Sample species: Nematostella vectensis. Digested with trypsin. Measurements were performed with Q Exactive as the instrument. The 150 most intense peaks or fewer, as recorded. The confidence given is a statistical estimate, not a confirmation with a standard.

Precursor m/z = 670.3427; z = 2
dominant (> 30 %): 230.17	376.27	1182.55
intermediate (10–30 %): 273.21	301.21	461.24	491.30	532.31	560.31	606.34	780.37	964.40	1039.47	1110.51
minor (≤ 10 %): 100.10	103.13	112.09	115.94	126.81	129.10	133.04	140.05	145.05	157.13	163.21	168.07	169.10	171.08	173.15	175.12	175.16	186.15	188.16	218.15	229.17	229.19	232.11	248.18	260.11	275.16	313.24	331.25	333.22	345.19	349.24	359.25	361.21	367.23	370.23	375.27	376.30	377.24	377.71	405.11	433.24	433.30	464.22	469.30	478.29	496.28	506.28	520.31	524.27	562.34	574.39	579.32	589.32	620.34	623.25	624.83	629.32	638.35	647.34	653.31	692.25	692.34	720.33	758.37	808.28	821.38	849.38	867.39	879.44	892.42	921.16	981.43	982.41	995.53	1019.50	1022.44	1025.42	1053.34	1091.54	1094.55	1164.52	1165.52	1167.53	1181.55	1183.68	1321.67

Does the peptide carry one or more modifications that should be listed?
Yes, the following: a TMT 6/10/11-plex tag on the N-terminus, carbamidomethylation on C2, carbamidomethylation on C4 and a TMT 6/10/11-plex tag on K7.

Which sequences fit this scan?
(tmt)-AC(cam)VC(cam)EDK(tmt)
ID confidence: 0.99
Other candidates: none

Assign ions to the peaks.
[(133.04, "immonium C(cam)"), (230.17, "whole tag"), (232.11, "int(C(cam)V-CO)"), (260.11, "int(C(cam)V)"), (273.21, "a1"), (301.21, "b1"), (359.25, "y1-NH3"), (376.27, "y1"), (405.11, "int(C(cam)ED)"), (433.24, "a2"), (461.24, "b2"), (491.30, "y2"), (532.31, "a3"), (560.31, "b3"), (620.34, "y3"), (692.34, "a4"), (720.33, "b4"), (780.37, "y4"), (821.38, "a5"), (849.38, "b5"), (879.44, "y5"), (964.40, "b6"), (1022.44, "y6-NH3"), (1039.47, "y6")]

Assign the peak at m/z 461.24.
Ion b2 is the peak at m/z 461.24: the first 2 residues (AC), charge 1+.

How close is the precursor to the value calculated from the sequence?
Using the theoretical m/z of 670.3412, one obtains an error of +2.3 ppm.